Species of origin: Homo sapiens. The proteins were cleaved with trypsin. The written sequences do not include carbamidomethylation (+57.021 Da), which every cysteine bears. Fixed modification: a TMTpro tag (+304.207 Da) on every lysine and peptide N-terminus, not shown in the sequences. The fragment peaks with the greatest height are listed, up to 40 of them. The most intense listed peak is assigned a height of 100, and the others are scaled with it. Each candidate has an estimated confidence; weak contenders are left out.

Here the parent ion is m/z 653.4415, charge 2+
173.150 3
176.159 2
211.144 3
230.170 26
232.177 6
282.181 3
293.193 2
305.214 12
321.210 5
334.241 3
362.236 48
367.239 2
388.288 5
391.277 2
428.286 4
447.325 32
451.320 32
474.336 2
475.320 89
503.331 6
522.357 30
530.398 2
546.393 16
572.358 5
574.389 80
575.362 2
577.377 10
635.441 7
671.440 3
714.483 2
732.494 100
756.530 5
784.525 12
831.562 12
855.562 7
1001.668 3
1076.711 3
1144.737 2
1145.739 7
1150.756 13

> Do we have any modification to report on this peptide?
Negative.

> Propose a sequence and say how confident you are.
#1 GIVPLAK (prob. 99%)

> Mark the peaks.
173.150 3 unknown
176.159 2 unknown
211.144 3 int. PL
230.170 26 unknown
232.177 6 unknown
282.181 3 int. PLA
293.193 2 unknown
305.214 12 cleaved tag
321.210 5 unknown
334.241 3 a1
362.236 48 b1
367.239 2 unknown
388.288 5 unknown
391.277 2 unknown
428.286 4 unknown
447.325 32 a2
451.320 32 y1
474.336 2 unknown
475.320 89 b2
503.331 6 unknown
522.357 30 y2
530.398 2 unknown
546.393 16 a3
572.358 5 unknown
574.389 80 b3
575.362 2 unknown
577.377 10 unknown
635.441 7 y3
671.440 3 b4
714.483 2 y4-H2O
732.494 100 y4
756.530 5 a5
784.525 12 b5
831.562 12 y5
855.562 7 b6
1001.668 3 unknown
1076.711 3 unknown
1144.737 2 unknown
1145.739 7 unknown
1150.756 13 unknown

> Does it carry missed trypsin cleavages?
Zero.

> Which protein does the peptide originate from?
Protein disulfide-isomerase A3 (PDIA3, P30101), residues 76 to 82 (other genes whose proteins hold it: 1).